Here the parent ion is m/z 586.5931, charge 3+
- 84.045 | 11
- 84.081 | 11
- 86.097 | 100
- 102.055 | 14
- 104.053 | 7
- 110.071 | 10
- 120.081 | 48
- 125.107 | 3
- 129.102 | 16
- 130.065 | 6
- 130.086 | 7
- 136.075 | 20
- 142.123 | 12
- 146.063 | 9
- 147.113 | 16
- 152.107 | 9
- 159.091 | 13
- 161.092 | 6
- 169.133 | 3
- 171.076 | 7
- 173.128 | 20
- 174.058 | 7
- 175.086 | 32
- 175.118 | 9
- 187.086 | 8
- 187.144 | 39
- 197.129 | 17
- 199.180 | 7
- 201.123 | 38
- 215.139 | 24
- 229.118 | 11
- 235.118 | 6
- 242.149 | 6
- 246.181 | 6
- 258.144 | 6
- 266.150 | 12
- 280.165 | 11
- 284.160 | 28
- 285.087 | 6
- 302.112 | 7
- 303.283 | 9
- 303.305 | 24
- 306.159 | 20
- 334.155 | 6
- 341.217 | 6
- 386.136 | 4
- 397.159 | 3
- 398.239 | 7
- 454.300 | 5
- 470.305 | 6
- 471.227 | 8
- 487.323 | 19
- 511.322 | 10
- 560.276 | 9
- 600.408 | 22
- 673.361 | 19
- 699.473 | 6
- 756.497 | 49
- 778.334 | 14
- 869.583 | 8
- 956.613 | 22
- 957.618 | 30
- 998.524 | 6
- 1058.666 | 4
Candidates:
- FWDLSTETPHFTC(mmts)K [probable]
Elemental formula: C80H112N18O23S2 | Share of listed intensity explained: 31% | Bonds covered: 4 of 13 | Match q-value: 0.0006 | Stretches of unproven order: F1-W2, D3-T8, P9-F11, T12-C13
Assigned peaks: 84.045 imm E-H2O; 84.081 imm K-NH3; 86.097 imm L/I; 102.055 imm E; 110.071 imm H; 120.081 imm F; 129.102 y1-H2O; 130.086 y1-NH3; 147.113 y1; 159.091 imm W; 306.159 a2; 334.155 b2; 397.159 y3; 778.334 y6
Probably co-isolated: LTSLGVIGALVK/2 at m/z 585.88, with 215.139 b2; 246.181 y2; 487.323 y5; 600.408 y6; 699.473 y7; 756.497 y8; 869.583 y9; 956.613 y10

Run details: The sample was prepared from Mus musculus. Recorded for this sample: strain: TSGFP trophoblast stem cell line; material: trophoblast stem cells; genotype: Tbl1x-3xFlag overexpression; treatment: PD0325901; dose: 3 µM; extract: anti-FLAG co-immunoprecipitation of nuclear extract, on-bead digest; method: Q Exactive HF. The digesting enzyme was trypsin. Peptide fragmentation: HCD.